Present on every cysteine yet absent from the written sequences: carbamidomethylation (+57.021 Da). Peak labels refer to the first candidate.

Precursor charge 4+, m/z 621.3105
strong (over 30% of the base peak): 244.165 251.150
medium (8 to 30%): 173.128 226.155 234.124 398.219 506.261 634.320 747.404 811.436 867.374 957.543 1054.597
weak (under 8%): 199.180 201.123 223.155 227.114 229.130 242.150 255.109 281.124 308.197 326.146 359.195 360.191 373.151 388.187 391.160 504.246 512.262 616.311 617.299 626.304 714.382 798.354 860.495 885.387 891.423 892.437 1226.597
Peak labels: none
Candidate: unassigned
Observed mass: 2481.213 Da

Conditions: The sample was digested using trypsin.